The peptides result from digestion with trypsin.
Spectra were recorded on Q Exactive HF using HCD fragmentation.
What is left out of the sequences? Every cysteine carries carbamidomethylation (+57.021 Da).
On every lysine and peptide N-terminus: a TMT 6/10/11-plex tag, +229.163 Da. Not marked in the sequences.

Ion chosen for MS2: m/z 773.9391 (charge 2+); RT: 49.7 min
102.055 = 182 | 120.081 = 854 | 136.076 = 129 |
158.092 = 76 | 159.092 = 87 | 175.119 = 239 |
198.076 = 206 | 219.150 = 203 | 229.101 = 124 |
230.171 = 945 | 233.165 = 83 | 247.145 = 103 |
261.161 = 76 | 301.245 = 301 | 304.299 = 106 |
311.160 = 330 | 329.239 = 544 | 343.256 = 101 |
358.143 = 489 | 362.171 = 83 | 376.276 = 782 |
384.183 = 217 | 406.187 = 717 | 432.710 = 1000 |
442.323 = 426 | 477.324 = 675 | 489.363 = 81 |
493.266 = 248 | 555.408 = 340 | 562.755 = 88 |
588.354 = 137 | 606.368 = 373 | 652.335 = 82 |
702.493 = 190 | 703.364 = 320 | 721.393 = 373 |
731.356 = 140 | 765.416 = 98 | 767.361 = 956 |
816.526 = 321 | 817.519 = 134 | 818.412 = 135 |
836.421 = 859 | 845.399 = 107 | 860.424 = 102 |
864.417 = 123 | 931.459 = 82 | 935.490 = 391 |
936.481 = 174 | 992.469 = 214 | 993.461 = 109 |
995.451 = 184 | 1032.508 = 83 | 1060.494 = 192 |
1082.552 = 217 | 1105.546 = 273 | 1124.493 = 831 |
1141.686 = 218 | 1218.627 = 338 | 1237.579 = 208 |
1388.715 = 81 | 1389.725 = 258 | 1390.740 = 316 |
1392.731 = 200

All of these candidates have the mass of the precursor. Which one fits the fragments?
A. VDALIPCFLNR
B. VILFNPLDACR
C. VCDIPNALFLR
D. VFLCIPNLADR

Which one? B, VILFNPLDACR. The b and y ion matches total 3 for A, 12 for B, 3 for C and 3 for D.

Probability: 99%
Annotated peaks: 175.119 is y1, 406.187 is y3, 731.356 is y6, 845.399 is y7, 992.469 is y8, 1105.546 is y9, 1218.627 is y10, 329.239 is b1, 442.323 is b2, 555.408 is b3, 816.526 is b5, 1141.686 is b8, 158.092 is y1-NH3, 301.245 is a1, 765.416 is precursor-NH3++, 120.081 is F immonium, 230.171 is tag ion
Further peaks fit a co-eluting peptide: FM(ox)QDPMEIFVDDETK, 3+, precursor 773.72. Ions: 376.276 is y1, 477.324 is y2, 606.368 is y3, 652.335 is b3, 721.393 is y4, 767.361 is b4, 836.421 is y5, 864.417 is b5, 935.490 is y6, 995.451 is b6, 1082.552 is y7, 1124.493 is b7, 1237.579 is b8